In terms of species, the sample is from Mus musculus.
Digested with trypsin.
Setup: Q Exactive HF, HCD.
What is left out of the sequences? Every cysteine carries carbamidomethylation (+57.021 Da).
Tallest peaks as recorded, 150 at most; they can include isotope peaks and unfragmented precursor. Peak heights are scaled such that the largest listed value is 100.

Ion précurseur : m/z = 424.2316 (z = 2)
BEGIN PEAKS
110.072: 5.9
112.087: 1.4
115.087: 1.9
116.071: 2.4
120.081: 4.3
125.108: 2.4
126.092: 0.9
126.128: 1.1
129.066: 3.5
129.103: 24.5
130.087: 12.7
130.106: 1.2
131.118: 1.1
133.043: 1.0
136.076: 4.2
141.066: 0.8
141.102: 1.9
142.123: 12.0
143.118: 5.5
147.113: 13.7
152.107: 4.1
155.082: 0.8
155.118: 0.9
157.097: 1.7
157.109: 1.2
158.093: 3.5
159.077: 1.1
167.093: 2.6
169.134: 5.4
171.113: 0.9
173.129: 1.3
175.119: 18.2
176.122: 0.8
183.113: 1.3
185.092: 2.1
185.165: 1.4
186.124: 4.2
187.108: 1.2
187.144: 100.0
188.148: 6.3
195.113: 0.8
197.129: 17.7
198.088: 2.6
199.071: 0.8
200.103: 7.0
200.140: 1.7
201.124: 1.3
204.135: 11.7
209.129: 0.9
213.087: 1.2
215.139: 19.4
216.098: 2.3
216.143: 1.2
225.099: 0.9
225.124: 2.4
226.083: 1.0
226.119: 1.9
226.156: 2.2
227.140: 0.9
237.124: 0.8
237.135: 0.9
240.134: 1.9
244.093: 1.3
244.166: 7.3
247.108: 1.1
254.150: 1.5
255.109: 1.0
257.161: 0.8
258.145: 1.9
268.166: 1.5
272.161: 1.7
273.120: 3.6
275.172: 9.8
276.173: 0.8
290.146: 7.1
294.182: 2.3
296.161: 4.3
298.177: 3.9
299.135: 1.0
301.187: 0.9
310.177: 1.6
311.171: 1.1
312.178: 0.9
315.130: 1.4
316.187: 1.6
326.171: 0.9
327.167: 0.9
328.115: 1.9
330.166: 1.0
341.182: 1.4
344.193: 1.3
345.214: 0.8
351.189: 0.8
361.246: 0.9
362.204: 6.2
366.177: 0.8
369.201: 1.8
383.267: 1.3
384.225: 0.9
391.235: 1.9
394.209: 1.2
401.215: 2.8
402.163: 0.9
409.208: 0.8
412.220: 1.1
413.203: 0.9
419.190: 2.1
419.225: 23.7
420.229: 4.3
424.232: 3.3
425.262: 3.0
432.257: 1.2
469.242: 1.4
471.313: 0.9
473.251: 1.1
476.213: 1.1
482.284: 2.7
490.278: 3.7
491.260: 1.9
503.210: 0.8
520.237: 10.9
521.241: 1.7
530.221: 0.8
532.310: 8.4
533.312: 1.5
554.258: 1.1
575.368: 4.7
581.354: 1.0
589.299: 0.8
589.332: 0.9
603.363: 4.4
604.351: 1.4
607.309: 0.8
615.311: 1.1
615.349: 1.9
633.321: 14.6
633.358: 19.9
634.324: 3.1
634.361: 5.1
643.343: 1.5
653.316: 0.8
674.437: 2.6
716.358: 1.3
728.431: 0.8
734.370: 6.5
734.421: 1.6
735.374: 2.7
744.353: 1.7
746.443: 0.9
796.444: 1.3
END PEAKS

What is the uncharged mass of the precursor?
846.449 Da, found by subtracting 1.00728 from the m/z and multiplying the difference by 2.

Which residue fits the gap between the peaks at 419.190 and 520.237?
Gap of 101.047 observed, consistent with residue mass 101.048 for threonine (T).

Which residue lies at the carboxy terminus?
The residue is arginine (R).

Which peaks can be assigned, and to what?
175.119: y1 +R | 290.146: y2 +D | 419.190: y3 +E | 520.237: y4 +T | 633.321: y5 +L | 734.370: y6 +T | 215.139: b2 +LT | 157.109: y1-H2O | 158.093: y1-NH3 | 273.120: y2-NH3 | 402.163: y3-NH3 | 503.210: y4-NH3 | 615.311: y5-H2O | 716.358: y6-H2O | 197.129: b2-H2O | 187.144: a2 | 424.232: precursor^2+ | 112.087: imm(R-NH3) | 176.122: y1 isotope | 188.148: a2 isotope | 216.143: b2 isotope | 521.241: y4 isotope | 634.324: y5 isotope | 735.374: y6 isotope

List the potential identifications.
LTLTEDR
How sure: high, 99%
Likely also present: TLTIGSAGK/2 at m/z 424.25, with 147.113: y1 | 204.135: y2 | 275.172: y3 | 316.187: b3 | 362.204: y4 | 419.225: y5 | 532.310: y6 | 633.358: y7 | 746.443: y8